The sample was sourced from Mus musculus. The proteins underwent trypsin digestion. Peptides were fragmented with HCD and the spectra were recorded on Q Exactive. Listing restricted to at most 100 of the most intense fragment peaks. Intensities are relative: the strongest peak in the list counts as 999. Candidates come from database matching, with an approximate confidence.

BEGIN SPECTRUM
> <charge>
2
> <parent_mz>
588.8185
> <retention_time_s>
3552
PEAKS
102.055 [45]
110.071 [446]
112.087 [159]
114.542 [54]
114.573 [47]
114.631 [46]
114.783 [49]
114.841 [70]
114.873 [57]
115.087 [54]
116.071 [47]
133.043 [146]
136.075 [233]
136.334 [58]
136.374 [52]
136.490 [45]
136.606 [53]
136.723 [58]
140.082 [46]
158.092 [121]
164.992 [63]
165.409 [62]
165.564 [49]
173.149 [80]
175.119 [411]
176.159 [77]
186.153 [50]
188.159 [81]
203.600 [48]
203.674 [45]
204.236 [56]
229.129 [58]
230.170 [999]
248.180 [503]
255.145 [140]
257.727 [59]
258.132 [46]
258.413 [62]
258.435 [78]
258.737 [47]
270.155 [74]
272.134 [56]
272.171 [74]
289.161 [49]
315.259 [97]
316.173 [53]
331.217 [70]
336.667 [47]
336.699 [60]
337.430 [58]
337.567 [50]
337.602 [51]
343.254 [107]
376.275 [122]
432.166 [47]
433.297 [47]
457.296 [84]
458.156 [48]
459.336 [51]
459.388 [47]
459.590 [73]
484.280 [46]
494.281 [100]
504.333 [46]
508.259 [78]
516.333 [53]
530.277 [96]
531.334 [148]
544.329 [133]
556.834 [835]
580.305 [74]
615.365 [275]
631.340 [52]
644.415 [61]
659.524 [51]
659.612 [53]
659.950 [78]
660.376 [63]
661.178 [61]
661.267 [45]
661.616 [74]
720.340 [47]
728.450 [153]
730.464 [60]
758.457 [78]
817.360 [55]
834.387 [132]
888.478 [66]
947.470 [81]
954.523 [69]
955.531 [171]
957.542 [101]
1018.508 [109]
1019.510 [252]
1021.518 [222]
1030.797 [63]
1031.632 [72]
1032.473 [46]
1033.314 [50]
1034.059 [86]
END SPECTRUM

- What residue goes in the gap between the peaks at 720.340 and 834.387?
  The residue mass of asparagine (N) is 114.043, which matches the gap of 114.047.

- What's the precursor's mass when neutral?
  1175.622 Da, the result of (m/z minus 1.00728) times 2.

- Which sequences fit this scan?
  1) (tmt)-LNSALC(cam)NR: 99%

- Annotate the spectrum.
  whole tag = 230.170 | y1 = 175.119 | b4 = 615.365 | Imm-R-NH3 = 112.087 | b5 = 728.450 | Imm-C(cam) = 133.043 | b3 = 544.329 | y7 = 834.387 | y1-NH3 = 158.092 | b1 = 343.254 | a1 = 315.259 | b2 = 457.296 | p-NH3++ = 580.305 | b6 = 888.478 | y2-NH3 = 272.134 | y7-NH3 = 817.360 | a3 = 516.333 | y2 = 289.161 | y6 = 720.340 | y3-NH3 = 432.166